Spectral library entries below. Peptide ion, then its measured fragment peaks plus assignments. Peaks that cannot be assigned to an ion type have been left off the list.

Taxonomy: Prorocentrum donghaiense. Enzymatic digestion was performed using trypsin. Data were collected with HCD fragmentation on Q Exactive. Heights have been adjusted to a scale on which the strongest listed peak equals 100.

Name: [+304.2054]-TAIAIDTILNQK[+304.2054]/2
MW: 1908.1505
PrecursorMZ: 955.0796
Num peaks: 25
305.210 33 tag ion
406.255 48 b1+
449.298 9 a2+
451.315 63 y1+
459.283 29 b2-H2O+
477.293 100 b2+
562.375 24 a3+
579.372 11 y2+
590.378 89 b3+
661.415 74 b4+
693.412 44 y3+
774.493 35 b5+
806.499 29 y4+
889.521 50 b6+
946.072 9 prec-H2O++
972.558 26 b7-H2O+
990.571 28 b7+
1020.621 25 y6+
1085.637 17 b8-H2O+
1103.647 9 b8+
1104.655 9 b8+ 13C
1135.659 11 y7+
1216.722 8 b9+
1319.777 23 y9+
1503.892 19 y11+
Confidence: almost certain

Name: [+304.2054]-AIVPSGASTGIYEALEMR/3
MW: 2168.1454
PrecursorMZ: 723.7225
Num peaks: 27
136.076 28 Imm-Y
158.092 11 y1-NH3+
175.119 32 y1+
185.092 8 internal PS
224.103 22 internal PSG-H2O
242.112 13 internal PSG
293.113 11 internal YE
305.209 10 tag ion
306.159 27 y2+
313.150 15 internal PSGA
364.150 9 internal YEA
376.246 58 b1+
435.202 11 y3+
461.334 9 a2+
489.330 75 b2+
548.286 9 y4+
560.405 11 a3+
588.398 100 b3+
619.320 23 y5+
748.360 20 y6+
829.505 12 b6+
900.535 7 b7+
911.427 39 y7+
1024.507 8 y8+
1081.516 15 y9+
1145.636 9 b10+
1182.579 9 y10+
Confidence: almost certain